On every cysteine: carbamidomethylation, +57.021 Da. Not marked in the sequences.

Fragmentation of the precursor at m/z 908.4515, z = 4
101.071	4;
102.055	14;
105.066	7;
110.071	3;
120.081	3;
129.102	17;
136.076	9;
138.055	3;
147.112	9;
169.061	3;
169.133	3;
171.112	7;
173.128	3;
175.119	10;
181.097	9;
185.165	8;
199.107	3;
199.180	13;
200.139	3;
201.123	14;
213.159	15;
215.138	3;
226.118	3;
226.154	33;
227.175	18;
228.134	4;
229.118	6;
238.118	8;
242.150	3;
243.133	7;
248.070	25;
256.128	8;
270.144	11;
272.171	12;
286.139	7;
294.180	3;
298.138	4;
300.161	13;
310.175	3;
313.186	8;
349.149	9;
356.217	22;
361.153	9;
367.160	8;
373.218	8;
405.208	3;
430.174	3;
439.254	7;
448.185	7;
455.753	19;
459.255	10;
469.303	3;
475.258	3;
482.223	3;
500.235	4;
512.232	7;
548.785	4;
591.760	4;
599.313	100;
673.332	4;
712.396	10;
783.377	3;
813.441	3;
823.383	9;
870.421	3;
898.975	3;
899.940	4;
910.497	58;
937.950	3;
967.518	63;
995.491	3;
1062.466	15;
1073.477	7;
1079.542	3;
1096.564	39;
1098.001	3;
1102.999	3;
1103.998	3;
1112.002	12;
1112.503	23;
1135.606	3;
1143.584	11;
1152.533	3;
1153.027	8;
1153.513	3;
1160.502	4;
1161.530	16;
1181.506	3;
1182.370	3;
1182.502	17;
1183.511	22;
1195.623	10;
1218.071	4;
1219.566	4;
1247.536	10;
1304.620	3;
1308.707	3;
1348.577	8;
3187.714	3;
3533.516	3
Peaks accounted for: 175.119 y1, 272.171 y2, 373.218 y3, 599.313 y5, 300.161 y5^2+, 712.396 y6, 813.441 y7, 910.497 y8, 455.753 y8^2+, 967.518 y9, 1096.564 y10, 548.785 y10^2+, 1195.623 y11, 1308.707 y12, 248.070 b2, 361.153 b3, 448.185 b4, 673.332 b6, 995.491 b9, 783.377 b14^2+, 1062.466 b19^2+, 1112.002 b20^2+, 1161.530 b21^2+, 1218.071 b22^2+, 475.258 y9-18^2+, 1079.542 y10-17, 430.174 b4-18, 1102.999 b20-18^2+, 1152.533 b21-18^2+, 1153.027 b21-17^2+, 171.112 internal-PT-28, 173.128 internal-LS-28, 181.097 internal-PT-18, 185.165 internal-VL-28, 199.107 internal-PT, 201.123 internal-LS, 213.159 internal-VL, 215.138 internal-TL, 226.118 internal-PQ, 226.154 internal-PK, 229.118 internal-EV, 238.118 internal-GPT-18, 256.128 internal-GPT, 286.139 internal-VEG, 313.186 internal-SPK, 101.071 imm Q, 102.055 imm E, 1112.503 b20^2+ isotope
Top hit: SCLSPKPPQGQEQQGQEDEVVLVEGPTLPETPR at M+1 (prob. 0.90)
Molecular formula: C154H249N43O56S; Calculated monoisotopic mass: 3628.7679 Da; Backbone bonds with an ion: 19 of 32; Protein's organism: Homo sapiens; Observed mass: 3629.777 Da (M+1 peak); Residues the ladder does not order: S1-C2, P5-K6, P7-Q9, G10-Q14, G15-E19, P29-E30

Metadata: The sample originates from Homo sapiens. enzyme=trypsin. Fragmentation: HCD.